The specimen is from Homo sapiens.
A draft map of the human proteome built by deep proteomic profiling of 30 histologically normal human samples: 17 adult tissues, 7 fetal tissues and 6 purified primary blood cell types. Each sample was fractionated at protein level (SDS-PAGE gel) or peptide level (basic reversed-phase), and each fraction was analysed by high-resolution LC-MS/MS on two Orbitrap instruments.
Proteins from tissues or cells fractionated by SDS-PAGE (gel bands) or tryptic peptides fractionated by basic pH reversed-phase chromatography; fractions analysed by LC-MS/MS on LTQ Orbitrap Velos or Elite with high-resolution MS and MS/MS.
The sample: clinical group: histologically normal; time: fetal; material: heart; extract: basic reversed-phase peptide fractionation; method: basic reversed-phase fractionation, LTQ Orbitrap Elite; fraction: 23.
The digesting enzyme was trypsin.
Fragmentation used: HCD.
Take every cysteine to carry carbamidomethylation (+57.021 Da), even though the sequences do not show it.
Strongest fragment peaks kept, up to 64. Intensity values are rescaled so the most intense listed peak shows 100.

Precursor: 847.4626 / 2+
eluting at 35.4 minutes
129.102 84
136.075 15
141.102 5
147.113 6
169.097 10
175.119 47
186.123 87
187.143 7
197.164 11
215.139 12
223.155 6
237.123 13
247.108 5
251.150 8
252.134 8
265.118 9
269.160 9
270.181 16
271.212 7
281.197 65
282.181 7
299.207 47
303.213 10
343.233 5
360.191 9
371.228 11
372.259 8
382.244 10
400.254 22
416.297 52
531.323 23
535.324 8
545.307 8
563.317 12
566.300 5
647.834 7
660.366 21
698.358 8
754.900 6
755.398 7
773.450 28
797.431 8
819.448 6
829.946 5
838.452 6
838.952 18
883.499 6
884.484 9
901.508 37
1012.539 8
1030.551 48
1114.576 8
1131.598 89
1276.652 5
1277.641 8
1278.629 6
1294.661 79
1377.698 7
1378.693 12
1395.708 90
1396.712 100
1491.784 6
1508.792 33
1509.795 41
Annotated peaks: 175.12 is y1 | 303.21 is y2 | 416.30 is y3 | 531.32 is y4 | 660.37 is y5 | 773.45 is y6 | 901.51 is y7 | 1030.55 is y8 | 1131.60 is y9 | 566.30 is y9++ | 1294.66 is y10 | 647.83 is y10++ | 1395.71 is y11 | 698.36 is y11++ | 1508.79 is y12 | 754.90 is y12++ | 186.12 is b2 | 299.21 is b3 | 400.25 is b4 | 563.32 is b5 | 1278.63 is b11 | 883.50 is y7-H2O | 884.48 is y7-NH3 | 1012.54 is y8-H2O | 1114.58 is y9-NH3 | 1276.65 is y10-H2O | 1277.64 is y10-NH3 | 1377.70 is y11-H2O | 1378.69 is y11-NH3 | 169.10 is b2-NH3 | 281.20 is b3-H2O | 282.18 is b3-NH3 | 382.24 is b4-H2O | 545.31 is b5-H2O | 271.21 is a3 | 372.26 is a4 | 535.32 is a5 | 838.45 is p-H2O++ | 838.95 is p-NH3++ | 187.14 is internal LT-CO | 215.14 is internal LT | 237.12 is internal TY-CO | 247.11 is internal TY-H2O | 265.12 is internal TY | 343.23 is internal KLT | 136.08 is imm Y | 755.40 is y12++ isotope | 1396.71 is y11 isotope | 1509.80 is y12 isotope
Top candidate: GKLTYTQ[Deamidated]QLEDLKR
ID confidence: almost certain
Formula: C74H124N20O25; Mass error: +3.5 ppm; Bond coverage: 12 of 13; Order taken from the database: G1-K2